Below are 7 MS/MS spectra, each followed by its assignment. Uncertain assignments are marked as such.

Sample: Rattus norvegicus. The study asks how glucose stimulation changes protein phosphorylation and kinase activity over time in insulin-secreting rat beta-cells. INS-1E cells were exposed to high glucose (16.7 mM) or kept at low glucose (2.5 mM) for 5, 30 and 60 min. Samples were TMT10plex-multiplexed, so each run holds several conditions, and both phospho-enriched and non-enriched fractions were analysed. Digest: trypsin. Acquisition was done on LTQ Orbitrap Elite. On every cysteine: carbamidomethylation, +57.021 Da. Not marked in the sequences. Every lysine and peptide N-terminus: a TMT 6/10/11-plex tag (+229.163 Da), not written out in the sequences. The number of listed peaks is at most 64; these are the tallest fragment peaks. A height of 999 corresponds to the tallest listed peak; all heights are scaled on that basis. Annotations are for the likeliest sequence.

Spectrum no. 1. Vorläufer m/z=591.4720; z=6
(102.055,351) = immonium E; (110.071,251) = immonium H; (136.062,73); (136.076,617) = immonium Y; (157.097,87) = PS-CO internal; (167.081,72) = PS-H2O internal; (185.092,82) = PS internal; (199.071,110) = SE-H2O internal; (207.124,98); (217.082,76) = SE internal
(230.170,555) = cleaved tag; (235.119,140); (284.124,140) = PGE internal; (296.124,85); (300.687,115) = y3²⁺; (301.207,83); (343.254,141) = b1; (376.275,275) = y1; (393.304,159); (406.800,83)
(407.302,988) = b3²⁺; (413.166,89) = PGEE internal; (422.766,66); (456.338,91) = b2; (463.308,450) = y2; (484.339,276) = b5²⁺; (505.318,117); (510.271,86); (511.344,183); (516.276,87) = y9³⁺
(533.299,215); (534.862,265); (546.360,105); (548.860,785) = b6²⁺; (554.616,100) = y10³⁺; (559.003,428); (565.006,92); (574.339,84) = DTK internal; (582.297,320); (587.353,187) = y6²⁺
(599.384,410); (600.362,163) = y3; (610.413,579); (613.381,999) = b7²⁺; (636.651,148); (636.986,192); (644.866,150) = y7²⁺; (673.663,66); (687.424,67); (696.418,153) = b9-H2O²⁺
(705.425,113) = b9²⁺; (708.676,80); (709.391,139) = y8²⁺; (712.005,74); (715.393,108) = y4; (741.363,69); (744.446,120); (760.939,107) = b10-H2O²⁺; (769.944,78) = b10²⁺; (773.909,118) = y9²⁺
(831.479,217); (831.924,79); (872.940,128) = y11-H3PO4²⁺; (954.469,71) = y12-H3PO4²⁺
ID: LLKPGEEPSEYT(ph)DEEDTKDHSK
Estimated confidence: toss-up, 50%
Next best: LLKPGEEPSEY(ph)TDEEDTKDHSK (long shot, 30%); LLKPGEEPS(ph)EYTDEEDTKDHSK (long shot, 15%)
Protein: Membrane-associated progesterone receptor component 2 (Pgrmc2, Q5XIU9)

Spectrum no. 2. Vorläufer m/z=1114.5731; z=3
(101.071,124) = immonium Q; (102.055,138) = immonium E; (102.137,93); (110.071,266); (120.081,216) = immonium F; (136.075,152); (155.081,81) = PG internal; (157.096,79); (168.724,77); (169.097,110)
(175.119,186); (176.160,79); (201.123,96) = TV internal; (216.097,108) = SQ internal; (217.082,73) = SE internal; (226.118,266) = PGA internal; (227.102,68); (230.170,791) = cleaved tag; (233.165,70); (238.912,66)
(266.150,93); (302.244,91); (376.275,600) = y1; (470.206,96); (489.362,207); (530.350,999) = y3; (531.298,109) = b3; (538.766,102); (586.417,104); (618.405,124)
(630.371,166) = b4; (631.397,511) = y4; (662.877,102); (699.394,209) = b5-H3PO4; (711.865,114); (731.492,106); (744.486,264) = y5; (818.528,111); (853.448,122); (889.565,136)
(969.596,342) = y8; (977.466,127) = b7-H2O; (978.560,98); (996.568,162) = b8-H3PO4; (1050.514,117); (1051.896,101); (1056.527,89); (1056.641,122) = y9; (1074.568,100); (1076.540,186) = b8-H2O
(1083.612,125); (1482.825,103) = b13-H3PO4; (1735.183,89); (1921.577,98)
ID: TEAVS(ph)PTVSQLSAVFENSESPGAITPGK
Estimated confidence: very likely, 90%
Bonds covered: 8 of 27
Protein: Neurabin-1 (Ppp1r9a, O35867)

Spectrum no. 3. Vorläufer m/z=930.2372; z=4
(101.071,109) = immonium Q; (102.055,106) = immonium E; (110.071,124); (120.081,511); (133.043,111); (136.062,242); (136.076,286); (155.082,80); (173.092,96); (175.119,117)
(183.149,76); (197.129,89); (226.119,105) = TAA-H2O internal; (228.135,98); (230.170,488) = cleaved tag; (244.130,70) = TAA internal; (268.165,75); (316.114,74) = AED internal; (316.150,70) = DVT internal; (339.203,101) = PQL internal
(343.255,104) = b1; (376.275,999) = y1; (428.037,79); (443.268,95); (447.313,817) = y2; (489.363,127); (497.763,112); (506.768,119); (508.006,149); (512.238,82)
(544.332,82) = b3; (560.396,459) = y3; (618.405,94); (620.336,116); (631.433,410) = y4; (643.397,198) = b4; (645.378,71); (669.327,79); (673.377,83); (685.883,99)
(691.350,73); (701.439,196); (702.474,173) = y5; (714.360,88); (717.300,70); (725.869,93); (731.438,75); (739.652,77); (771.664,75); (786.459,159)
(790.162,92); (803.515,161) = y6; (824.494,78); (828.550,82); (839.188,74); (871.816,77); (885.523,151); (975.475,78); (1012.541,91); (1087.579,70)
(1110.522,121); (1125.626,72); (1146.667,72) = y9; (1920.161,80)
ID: LSNVS(ph)S(ph)SGSINLLESPQLATLAEDVTAALAK
Estimated confidence: toss-up, 40%
Next best: LSNVS(ph)SS(ph)GSINLLESPQLATLAEDVTAALAK (long shot, 25%); LSNVSS(ph)S(ph)GSINLLESPQLATLAEDVTAALAK (long shot, 15%)

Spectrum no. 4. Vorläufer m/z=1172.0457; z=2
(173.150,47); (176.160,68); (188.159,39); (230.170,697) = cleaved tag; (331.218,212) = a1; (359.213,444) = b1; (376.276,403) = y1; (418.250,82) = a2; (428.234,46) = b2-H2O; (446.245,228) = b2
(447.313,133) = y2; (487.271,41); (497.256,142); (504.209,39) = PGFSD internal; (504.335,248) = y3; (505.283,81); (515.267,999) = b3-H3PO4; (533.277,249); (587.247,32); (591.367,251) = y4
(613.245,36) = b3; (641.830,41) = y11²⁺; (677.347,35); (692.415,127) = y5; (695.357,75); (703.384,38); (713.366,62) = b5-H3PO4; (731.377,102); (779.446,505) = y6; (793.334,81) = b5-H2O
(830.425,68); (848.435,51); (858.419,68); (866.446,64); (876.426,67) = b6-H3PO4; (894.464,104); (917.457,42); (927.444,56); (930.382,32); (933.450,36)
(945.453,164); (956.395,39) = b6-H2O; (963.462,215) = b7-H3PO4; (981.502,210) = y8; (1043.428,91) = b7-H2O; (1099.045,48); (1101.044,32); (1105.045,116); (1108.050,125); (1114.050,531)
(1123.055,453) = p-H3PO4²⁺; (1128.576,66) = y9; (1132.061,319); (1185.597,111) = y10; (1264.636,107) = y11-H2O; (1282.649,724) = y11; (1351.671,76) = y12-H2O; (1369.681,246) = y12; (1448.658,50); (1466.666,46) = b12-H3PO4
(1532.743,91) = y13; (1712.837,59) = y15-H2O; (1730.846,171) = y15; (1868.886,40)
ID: ESS(ph)PTYSPGFSDSTSGAK
Estimated confidence: near certain, 98%
Bonds covered: 15 of 17
Protein: Microtubule-associated protein 1B (Map1b, P15205)

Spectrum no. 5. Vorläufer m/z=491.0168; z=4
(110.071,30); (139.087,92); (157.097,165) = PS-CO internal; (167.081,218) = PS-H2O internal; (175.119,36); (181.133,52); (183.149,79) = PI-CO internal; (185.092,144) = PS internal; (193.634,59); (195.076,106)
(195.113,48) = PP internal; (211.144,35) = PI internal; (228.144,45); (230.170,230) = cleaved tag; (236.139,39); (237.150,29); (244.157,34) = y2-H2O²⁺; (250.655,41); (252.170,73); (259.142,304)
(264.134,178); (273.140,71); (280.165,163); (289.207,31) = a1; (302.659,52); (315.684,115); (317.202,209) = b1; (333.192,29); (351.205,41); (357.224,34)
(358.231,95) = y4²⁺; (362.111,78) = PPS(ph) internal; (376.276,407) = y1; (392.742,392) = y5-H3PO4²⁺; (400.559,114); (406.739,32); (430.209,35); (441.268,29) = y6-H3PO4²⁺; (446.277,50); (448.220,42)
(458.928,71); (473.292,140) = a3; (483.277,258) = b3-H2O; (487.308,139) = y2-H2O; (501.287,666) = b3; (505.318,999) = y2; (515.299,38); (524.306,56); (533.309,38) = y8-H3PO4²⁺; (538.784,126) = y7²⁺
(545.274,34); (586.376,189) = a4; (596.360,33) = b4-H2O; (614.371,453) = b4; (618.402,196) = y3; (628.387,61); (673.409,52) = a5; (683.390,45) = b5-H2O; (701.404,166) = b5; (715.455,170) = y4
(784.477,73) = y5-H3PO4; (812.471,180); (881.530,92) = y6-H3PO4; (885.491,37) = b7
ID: SPSLSPSPPS(ph)PIEK
Estimated confidence: near certain, 99%
Bonds covered: 9 of 13
Protein: Microtubule-associated protein 1B (Map1b, P15205)

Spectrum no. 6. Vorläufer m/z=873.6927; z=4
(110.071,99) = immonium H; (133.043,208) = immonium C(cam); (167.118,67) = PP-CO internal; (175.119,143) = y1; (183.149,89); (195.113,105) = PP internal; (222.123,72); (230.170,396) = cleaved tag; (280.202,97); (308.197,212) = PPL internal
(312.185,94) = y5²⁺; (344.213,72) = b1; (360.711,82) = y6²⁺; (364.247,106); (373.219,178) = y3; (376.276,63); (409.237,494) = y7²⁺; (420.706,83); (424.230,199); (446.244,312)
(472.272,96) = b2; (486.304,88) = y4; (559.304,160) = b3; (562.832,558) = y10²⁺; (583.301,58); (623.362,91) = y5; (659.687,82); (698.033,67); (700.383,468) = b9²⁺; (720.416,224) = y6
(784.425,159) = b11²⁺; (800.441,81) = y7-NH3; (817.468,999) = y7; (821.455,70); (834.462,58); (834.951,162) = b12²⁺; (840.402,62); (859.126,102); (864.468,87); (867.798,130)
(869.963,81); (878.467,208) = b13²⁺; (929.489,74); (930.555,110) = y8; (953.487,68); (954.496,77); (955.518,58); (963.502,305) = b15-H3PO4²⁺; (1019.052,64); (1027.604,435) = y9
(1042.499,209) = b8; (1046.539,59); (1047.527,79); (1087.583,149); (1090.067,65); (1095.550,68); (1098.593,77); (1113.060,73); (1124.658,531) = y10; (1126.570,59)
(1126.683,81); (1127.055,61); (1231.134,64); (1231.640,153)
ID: NQSPAEADKPATSTS(ph)PSCPPLPPHLPTR
Estimated confidence: likely, 75%
Next best: NQSPAEADKPATST(ph)SPSCPPLPPHLPTR (long shot, 10%); NQSPAEADKPATSTSPS(ph)CPPLPPHLPTR (long shot, 5%)
Protein: Nuclear pore complex protein Nup88 (Nup88, O08658)

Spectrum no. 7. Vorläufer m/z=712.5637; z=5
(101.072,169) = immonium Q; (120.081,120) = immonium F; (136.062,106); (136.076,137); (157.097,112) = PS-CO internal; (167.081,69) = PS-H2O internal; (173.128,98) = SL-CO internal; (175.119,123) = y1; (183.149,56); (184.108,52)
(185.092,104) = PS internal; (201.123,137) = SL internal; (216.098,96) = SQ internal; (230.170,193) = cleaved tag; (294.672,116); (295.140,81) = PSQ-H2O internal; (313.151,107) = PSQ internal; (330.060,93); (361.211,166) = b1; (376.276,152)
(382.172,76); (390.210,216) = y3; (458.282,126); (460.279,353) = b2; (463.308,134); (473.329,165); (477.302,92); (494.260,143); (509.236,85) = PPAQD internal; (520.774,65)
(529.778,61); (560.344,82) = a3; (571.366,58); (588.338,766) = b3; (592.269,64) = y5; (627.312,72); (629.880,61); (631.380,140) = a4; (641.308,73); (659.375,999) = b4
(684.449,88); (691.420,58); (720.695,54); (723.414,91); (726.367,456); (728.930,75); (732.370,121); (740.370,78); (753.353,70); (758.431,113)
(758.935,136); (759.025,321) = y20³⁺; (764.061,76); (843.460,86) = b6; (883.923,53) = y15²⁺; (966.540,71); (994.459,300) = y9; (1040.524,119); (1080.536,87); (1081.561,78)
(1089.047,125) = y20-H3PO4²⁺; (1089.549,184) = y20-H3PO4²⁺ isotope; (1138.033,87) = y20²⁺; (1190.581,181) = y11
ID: MVQAPSQSLLPPAQDRPRS(ph)PVPSAFSDQSR
Estimated confidence: very likely, 90%
Bonds covered: 12 of 29